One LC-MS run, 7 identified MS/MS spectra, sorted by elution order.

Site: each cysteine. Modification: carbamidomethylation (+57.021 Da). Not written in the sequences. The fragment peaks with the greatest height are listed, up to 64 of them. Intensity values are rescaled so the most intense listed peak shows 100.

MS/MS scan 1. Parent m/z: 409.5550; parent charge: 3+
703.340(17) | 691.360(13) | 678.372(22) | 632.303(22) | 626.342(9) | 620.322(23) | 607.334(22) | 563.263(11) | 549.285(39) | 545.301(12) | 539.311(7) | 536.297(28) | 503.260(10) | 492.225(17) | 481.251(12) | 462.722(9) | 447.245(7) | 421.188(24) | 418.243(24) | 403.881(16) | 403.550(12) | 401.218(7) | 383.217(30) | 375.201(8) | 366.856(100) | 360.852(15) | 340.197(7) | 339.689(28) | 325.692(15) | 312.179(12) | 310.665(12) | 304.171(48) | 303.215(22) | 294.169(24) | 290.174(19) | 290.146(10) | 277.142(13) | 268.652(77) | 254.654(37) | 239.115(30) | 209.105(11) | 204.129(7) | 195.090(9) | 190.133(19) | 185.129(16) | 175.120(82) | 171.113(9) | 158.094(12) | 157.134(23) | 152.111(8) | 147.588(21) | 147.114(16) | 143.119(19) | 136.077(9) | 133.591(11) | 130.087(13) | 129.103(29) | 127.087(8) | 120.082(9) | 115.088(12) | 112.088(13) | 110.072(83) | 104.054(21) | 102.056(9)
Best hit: HRIEAAMDRK (secure)
Monoisotopic mass: 1225.6350 Da; Share of listed intensity explained: 50%; Observed mass: 1225.643 Da; Residues whose order the peaks leave open: none
Peak identities:
| m/z | ion |
|---|---|
| 102.056 | imm. E |
| 104.054 | imm. M |
| 110.072 | imm. H |
| 112.088 | imm. R-NH3 |
| 129.103 | y1-H2O |
| 130.087 | y1-NH3 |
| 147.114 | y1 |
| 147.588 | b2²⁺ |
| 152.111 | y2²⁺ |
| 204.129 | b3²⁺ |
| 268.652 | b4²⁺ |
| 277.142 | b2-NH3 |
| 294.169 | b2 |
| 303.215 | y2 |
| 304.171 | b5²⁺ |
| 310.665 | y5²⁺ |
| 339.689 | b6²⁺ |
| 401.218 | y3-NH3 |
| 403.550 | p-H2O³⁺ |
| 403.881 | p-NH3³⁺ |
| 418.243 | y3 |
| 462.722 | b8²⁺ |
| 536.297 | b4 |
| 545.301 | y9²⁺ |
| 549.285 | y4 |
| 607.334 | b5 |
| 620.322 | y5 |
| 678.372 | b6 |
| 691.360 | y6 |

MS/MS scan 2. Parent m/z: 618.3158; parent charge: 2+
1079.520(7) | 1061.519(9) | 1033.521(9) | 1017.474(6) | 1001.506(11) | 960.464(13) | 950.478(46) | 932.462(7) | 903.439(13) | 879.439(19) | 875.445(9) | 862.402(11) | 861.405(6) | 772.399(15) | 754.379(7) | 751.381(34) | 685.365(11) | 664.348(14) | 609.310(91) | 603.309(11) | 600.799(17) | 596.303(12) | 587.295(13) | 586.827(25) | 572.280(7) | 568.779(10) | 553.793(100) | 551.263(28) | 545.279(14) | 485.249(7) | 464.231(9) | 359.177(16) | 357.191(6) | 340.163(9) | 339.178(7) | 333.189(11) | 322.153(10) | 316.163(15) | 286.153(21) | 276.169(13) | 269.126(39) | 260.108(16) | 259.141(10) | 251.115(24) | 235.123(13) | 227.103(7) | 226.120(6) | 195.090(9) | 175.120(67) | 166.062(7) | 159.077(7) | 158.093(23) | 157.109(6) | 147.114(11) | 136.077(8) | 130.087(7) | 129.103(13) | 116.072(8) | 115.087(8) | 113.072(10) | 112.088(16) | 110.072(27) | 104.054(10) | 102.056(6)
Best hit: ERAQSLSMGTR (secure)
Monoisotopic mass: 1234.6088 Da; Share of listed intensity explained: 68%; Observed mass: 1234.617 Da; Residues whose order the peaks leave open: none
Peak identities:
| m/z | ion |
|---|---|
| 102.056 | a1 |
| 104.054 | imm. M |
| 112.088 | imm. R-NH3 |
| 157.109 | y1-H2O |
| 158.093 | y1-NH3 |
| 159.077 | int(GT) |
| 175.120 | y1 |
| 259.141 | y2-NH3 |
| 269.126 | b2-NH3 |
| 276.169 | y2 |
| 286.153 | b2 |
| 316.163 | y3-NH3 |
| 333.189 | y3 |
| 339.178 | b3-H2O |
| 340.163 | b3-NH3 |
| 357.191 | b3 |
| 464.231 | y4 |
| 485.249 | b4 |
| 545.279 | y10-NH3²⁺ |
| 551.263 | y5 |
| 553.793 | y10²⁺ |
| 572.280 | b5 |
| 609.310 | p-H2O²⁺ |
| 664.348 | y6 |
| 685.365 | b6 |
| 751.381 | y7 |
| 772.399 | b7 |
| 875.445 | a8 |
| 879.439 | y8 |
| 903.439 | b8 |
| 932.462 | y9-H2O |
| 950.478 | y9 |
| 960.464 | b9 |
| 1033.521 | a10 |
| 1061.519 | b10 |

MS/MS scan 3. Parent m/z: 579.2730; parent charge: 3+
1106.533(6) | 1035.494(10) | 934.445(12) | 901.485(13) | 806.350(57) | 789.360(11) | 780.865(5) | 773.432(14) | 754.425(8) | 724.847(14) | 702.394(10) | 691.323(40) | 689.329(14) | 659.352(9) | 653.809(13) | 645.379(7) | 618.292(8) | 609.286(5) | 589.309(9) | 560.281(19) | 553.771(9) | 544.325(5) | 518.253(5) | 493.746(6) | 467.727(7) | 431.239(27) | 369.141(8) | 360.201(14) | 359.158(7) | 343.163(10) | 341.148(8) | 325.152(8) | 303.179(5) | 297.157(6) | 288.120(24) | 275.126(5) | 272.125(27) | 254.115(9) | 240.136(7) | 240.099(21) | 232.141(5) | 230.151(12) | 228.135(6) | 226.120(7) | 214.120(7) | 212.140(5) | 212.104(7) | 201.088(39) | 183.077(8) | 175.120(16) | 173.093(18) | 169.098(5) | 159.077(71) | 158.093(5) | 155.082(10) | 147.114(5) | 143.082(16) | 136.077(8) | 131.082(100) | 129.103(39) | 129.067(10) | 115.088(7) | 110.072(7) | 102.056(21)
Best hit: SAEAAAEATKN(+0.98)MEAGAGR (secure)
Monoisotopic mass: 1734.7843 Da; Share of listed intensity explained: 75%; Observed mass: 1734.797 Da; Residues whose order the peaks leave open: S1-A2
Peak identities:
| m/z | ion |
|---|---|
| 102.056 | imm. E |
| 115.088 | int(AA-CO) |
| 129.067 | int(AG) |
| 131.082 | a2 |
| 143.082 | int(AA) |
| 155.082 | int(AT-H2O) |
| 158.093 | y1-NH3 |
| 159.077 | b2 |
| 173.093 | int(AT) |
| 175.120 | y1 |
| 183.077 | int(AE-H2O) |
| 201.088 | int(AE) |
| 212.140 | int(TK-H2O) |
| 214.120 | int(AAA) |
| 230.151 | int(TK) |
| 232.141 | y2 |
| 254.115 | int(AEA-H2O) |
| 272.125 | int(AEA) |
| 288.120 | b3 |
| 303.179 | y3 |
| 341.148 | b4-H2O |
| 343.163 | int(AEAA) |
| 359.158 | b4 |
| 360.201 | y4 |
| 431.239 | y5 |
| 467.727 | y9²⁺ |
| 518.253 | y10²⁺ |
| 553.771 | y11²⁺ |
| 560.281 | y6 |
| 609.286 | y12-H2O²⁺ |
| 618.292 | y12²⁺ |
| 653.809 | y13²⁺ |
| 689.329 | y14²⁺ |
| 691.323 | y7 |
| 724.847 | y15²⁺ |
| 806.350 | y8 |
| 934.445 | y9 |
| 1035.494 | y10 |
| 1106.533 | y11 |

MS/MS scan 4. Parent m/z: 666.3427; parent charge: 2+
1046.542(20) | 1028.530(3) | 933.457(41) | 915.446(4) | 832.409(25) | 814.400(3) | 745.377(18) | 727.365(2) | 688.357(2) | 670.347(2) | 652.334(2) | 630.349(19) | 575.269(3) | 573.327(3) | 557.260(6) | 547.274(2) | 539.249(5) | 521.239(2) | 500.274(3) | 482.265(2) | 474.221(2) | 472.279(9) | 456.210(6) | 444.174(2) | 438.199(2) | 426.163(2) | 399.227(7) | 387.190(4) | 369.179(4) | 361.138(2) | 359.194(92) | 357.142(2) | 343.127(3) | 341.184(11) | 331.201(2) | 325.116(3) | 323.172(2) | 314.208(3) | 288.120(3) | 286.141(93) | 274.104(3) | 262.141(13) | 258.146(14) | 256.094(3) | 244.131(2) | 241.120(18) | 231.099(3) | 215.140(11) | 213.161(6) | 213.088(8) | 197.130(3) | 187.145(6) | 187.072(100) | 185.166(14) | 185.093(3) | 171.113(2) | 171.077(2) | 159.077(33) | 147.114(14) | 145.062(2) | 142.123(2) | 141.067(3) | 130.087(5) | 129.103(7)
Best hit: DAVITSN(+0.98)GTLPDK (secure)
Monoisotopic mass: 1330.6616 Da; Share of listed intensity explained: 88%; Observed mass: 1330.671 Da; Residues whose order the peaks leave open: D1-A2
Peak identities:
| m/z | ion |
|---|---|
| 129.103 | y1-H2O |
| 130.087 | y1-NH3 |
| 147.114 | y1 |
| 159.077 | a2 |
| 171.113 | int(AV) |
| 185.093 | int(PD-CO) |
| 185.166 | int(VI-CO) |
| 187.072 | b2 |
| 187.145 | int(IT-CO) |
| 197.130 | int(IT-H2O) |
| 213.088 | int(PD) |
| 213.161 | int(VI) |
| 215.140 | int(IT) |
| 244.131 | y2-H2O |
| 256.094 | int(N(+0.98)GT-H2O) |
| 258.146 | a3 |
| 262.141 | y2 |
| 274.104 | int(N(+0.98)GT) |
| 286.141 | b3 |
| 314.208 | int(VIT) |
| 341.184 | y3-H2O |
| 359.194 | y3 |
| 361.138 | int(TSN(+0.98)G) |
| 387.190 | int(N(+0.98)GTL) |
| 399.227 | b4 |
| 472.279 | y4 |
| 482.265 | b5-H2O |
| 500.274 | b5 |
| 573.327 | y5 |
| 630.349 | y6 |
| 727.365 | y7-H2O |
| 745.377 | y7 |
| 814.400 | y8-H2O |
| 832.409 | y8 |
| 915.446 | y9-H2O |
| 933.457 | y9 |
| 1028.530 | y10-H2O |
| 1046.542 | y10 |

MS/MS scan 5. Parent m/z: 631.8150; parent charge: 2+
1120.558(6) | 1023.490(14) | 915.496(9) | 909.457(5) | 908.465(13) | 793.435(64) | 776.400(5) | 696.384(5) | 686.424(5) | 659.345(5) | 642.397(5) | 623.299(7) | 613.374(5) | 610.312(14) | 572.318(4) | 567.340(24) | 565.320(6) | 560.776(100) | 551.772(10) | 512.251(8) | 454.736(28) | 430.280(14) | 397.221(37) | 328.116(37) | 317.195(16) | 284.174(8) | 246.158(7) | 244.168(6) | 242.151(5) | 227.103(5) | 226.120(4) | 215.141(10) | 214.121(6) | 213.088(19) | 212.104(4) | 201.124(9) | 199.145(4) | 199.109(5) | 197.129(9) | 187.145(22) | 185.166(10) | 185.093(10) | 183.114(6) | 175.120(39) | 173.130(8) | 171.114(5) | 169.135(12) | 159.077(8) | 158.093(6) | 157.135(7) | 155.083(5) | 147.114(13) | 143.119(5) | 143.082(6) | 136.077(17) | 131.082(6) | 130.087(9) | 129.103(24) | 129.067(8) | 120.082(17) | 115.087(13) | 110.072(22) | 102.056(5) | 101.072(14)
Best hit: (+43.01)-VPDDPEHLAAR (secure)
Monoisotopic mass: 1261.6051 Da; Share of listed intensity explained: 62%; Observed mass: 1261.615 Da; Residues whose order the peaks leave open: none
Peak identities:
| m/z | ion |
|---|---|
| 102.056 | imm. E |
| 110.072 | imm. H |
| 115.087 | a1 |
| 143.082 | b1 |
| 158.093 | y1-NH3 |
| 175.120 | y1 |
| 185.093 | int(PD-CO) |
| 199.109 | int(PE-CO) |
| 213.088 | int(PD) |
| 227.103 | int(PE) |
| 246.158 | y2 |
| 284.174 | y5²⁺ |
| 317.195 | y3 |
| 328.116 | int(PDD) |
| 397.221 | y7²⁺ |
| 430.280 | y4 |
| 454.736 | y8²⁺ |
| 512.251 | y9²⁺ |
| 551.772 | y10-H2O²⁺ |
| 560.776 | y10²⁺ |
| 567.340 | y5 |
| 623.299 | p-NH3²⁺ |
| 696.384 | y6 |
| 793.435 | y7 |
| 908.465 | y8 |
| 1023.490 | y9 |

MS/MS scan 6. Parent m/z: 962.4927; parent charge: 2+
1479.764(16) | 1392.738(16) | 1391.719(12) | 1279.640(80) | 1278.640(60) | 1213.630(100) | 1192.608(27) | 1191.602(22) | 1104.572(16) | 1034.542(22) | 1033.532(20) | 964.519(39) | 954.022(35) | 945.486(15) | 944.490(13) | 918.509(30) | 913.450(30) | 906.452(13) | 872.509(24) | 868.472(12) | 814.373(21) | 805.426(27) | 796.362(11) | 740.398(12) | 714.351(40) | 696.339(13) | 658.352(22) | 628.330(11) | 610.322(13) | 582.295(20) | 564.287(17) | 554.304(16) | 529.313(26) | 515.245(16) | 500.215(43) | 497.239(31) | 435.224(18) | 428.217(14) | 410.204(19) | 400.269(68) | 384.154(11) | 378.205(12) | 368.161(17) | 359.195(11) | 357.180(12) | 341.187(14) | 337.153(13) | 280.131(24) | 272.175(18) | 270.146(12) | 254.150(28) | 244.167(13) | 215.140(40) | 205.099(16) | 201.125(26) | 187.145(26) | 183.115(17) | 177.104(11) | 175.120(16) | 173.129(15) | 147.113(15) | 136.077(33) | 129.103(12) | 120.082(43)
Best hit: LSASSSISSADLFEEPRK (secure)
Monoisotopic mass: 1922.9585 Da; Share of listed intensity explained: 44%; Observed mass: 1922.971 Da; Residues whose order the peaks leave open: L1-S2, A3-S4, P16-R17
Peak identities:
| m/z | ion |
|---|---|
| 120.082 | imm. F |
| 129.103 | y1-H2O |
| 147.113 | y1 |
| 173.129 | a2 |
| 183.115 | b2-H2O |
| 201.125 | b2 |
| 244.167 | a3 |
| 254.150 | b3-H2O |
| 341.187 | b4-H2O |
| 359.195 | b4 |
| 400.269 | y3 |
| 428.217 | b5-H2O |
| 515.245 | b6-H2O |
| 529.313 | y4 |
| 628.330 | b7-H2O |
| 658.352 | y5 |
| 805.426 | y6 |
| 918.509 | y7 |
| 1033.532 | y8 |
| 1034.542 | y8 M+1 |
| 1104.572 | y9 |
| 1191.602 | y10 |
| 1192.608 | y10 M+1 |
| 1278.640 | y11 |
| 1279.640 | y11 M+1 |
| 1391.719 | y12 |

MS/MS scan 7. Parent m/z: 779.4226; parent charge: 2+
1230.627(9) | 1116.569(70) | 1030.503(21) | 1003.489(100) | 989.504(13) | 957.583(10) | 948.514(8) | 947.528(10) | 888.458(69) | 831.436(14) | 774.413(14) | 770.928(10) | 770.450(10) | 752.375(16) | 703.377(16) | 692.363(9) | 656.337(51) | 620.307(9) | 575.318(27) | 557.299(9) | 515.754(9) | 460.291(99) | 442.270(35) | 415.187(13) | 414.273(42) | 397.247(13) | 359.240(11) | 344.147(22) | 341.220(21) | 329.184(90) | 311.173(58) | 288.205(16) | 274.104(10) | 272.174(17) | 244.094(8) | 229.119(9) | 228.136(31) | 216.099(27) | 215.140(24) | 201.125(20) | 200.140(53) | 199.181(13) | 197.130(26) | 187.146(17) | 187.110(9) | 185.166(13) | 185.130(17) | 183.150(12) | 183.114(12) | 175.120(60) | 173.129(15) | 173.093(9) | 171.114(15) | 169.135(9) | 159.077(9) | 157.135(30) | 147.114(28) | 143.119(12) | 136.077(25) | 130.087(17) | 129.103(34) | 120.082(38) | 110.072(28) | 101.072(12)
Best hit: LTNILDGGAQN(+0.98)TALR (secure)
Monoisotopic mass: 1556.8158 Da; Share of listed intensity explained: 65%; Observed mass: 1556.831 Da; Residues whose order the peaks leave open: L1-T2
Peak identities:
| m/z | ion |
|---|---|
| 101.072 | imm. Q |
| 157.135 | int(AL-CO) |
| 173.093 | int(TA) |
| 175.120 | y1 |
| 185.130 | int(AL) |
| 187.146 | a2 |
| 197.130 | b2-H2O |
| 200.140 | int(NI-CO) |
| 201.125 | int(LD-CO) |
| 215.140 | b2 |
| 216.099 | int(TN) |
| 228.136 | int(NI) |
| 229.119 | int(LD) |
| 244.094 | int(QN(+0.98)) |
| 288.205 | y2 |
| 311.173 | b3-H2O |
| 329.184 | b3 |
| 341.220 | int(NIL) |
| 359.240 | y3 |
| 414.273 | a4 |
| 442.270 | b4 |
| 460.291 | y4 |
| 575.318 | y5 |
| 703.377 | y6 |
| 774.413 | y7 |
| 831.436 | y8 |
| 888.458 | y9 |
| 1003.489 | y10 |
| 1116.569 | y11 |

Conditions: Sampled organism(s): Homo sapiens. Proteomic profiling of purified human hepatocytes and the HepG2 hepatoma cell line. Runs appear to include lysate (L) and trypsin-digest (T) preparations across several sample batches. Sample conditions: method: Q Exactive, LC-MS/MS. The proteins had been digested by trypsin. Fragmentation type: HCD.